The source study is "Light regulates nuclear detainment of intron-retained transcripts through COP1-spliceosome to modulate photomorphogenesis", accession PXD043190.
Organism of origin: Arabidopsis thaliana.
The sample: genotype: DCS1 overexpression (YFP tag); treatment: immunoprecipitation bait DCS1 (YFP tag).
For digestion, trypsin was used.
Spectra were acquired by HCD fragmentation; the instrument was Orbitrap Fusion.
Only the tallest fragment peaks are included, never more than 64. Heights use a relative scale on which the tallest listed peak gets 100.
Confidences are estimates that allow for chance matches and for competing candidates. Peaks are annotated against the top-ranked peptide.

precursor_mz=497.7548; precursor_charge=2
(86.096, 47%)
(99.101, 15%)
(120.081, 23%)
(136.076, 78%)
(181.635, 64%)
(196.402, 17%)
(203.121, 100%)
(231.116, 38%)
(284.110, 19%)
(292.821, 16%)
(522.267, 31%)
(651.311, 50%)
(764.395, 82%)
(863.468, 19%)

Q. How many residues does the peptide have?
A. 8 residues long.

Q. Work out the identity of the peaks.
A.
y4 522.267
y5 +E 651.311
y6 +I 764.395
y7 +V 863.468
b2 +MV 231.116
a2 203.121
immonium L/I 86.096
immonium F 120.081

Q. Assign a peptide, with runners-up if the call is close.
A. MVIEEAFR (prob. 0.99)

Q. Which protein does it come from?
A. Cytochrome P450 71B5 (CYP71B5, O65784), residues 353 to 360 (shared; other genes: 6).

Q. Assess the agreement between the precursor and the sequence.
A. The calculated m/z is 497.7550, so the error is -0.3 ppm.

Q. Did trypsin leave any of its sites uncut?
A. No, none.

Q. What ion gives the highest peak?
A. m/z 203.121 is due to a2, that is, the first 2 residues (MV), charge 1+, minus CO.